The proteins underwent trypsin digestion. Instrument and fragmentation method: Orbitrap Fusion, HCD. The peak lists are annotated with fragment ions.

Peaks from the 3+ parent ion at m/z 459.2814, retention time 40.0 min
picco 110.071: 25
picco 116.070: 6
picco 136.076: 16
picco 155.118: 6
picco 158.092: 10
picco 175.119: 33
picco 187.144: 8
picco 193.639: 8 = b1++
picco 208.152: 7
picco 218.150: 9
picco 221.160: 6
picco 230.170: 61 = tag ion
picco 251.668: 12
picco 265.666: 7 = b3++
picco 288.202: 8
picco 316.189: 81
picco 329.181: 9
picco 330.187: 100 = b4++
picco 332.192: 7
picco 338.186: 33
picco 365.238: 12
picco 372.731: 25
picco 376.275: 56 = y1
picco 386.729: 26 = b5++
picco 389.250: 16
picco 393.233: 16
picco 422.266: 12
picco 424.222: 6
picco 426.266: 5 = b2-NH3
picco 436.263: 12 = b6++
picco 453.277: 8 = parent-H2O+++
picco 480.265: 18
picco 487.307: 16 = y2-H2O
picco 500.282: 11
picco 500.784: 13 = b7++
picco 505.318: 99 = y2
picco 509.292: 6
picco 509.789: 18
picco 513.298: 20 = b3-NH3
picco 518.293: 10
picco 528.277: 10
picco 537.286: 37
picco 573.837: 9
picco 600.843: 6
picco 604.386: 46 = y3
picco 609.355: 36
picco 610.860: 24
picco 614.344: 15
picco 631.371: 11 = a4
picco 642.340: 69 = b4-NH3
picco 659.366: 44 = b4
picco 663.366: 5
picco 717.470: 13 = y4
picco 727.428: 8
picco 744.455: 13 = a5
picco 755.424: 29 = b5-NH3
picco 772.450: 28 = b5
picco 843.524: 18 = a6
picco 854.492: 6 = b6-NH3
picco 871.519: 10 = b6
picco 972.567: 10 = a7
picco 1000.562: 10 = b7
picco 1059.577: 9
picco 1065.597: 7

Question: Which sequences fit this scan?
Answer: (tmt)-RGSELVEK(tmt) (99%)